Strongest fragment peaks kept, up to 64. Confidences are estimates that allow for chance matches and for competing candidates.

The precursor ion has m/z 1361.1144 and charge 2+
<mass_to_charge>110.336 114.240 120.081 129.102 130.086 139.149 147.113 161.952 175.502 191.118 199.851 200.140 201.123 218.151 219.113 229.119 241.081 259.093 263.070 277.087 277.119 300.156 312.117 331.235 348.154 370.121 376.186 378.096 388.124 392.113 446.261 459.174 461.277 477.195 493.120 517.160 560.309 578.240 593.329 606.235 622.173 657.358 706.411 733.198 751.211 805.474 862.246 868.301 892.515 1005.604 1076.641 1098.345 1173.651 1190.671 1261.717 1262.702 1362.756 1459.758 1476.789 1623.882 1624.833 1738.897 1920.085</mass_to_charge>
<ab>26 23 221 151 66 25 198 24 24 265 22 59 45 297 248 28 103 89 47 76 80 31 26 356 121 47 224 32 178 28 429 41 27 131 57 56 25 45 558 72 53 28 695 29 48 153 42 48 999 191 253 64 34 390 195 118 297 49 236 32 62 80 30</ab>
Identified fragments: 147.11 [y1 +K] | 218.15 [y2 +A] | 331.24 [y3 +L] | 446.26 [y4 +D] | 593.33 [y5 +F] | 706.41 [y6 +L] | 805.47 [y7 +V] | 892.52 [y8 +S] | 1005.60 [y9 +I] | 1076.64 [y10 +A] | 1190.67 [y11 +N] | 1261.72 [y12 +A] | 1362.76 [y13 +T] | 1476.79 [y14 +N] | 1623.88 [y15 +F] | 1738.90 [y16 +D] | 219.11 [b2 +AF] | 348.15 [b3 +E] | 477.20 [b4 +E] | 606.24 [b5 +E] | 868.30 [b7 +M(ox)D] | 1098.35 [b9 +DD] | 129.10 [y1-18] | 130.09 [y1-17] | 200.14 [y2-18] | 201.12 [y2-17] | 1173.65 [y11-17] | 1459.76 [y14-17] | 191.12 [a2] | 229.12 [DL internal] | 241.08 [EE-18 internal] | 259.09 [EE internal] | 263.07 [M(ox)D internal] | 277.09 [EM(ox) internal] | 277.12 [FE internal] | 300.16 [DLA internal] | 376.19 [LFD internal] | 378.10 [M(ox)DD internal] | 392.11 [EM(ox)D internal] | 493.12 [M(ox)DDD internal] | 120.08 [imm F]
Match: AFEEEM(ox)DDDFNTANAISVLFDLAK
Assignment confidence: 99%
Mods: oxidation on M6
Theoretical neutral mass: 2720.2163 Da
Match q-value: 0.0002
From protein: Cysteine--tRNA ligase (cysS, Q06752)
Residues: 353-376
Protein's organism: Bacillus subtilis
Measured neutral mass: 2720.214 Da

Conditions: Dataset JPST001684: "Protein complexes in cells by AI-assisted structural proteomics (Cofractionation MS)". The sample comes from Bacillus subtilis subsp. subtilis str. 168. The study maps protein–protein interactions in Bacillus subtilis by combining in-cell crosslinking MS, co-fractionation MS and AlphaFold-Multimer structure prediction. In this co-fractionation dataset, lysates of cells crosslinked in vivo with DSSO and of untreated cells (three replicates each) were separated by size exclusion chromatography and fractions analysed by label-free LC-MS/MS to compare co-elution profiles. Conditions of this sample: strain: 168. The sample was digested using trypsin. Spectra from Q Exactive.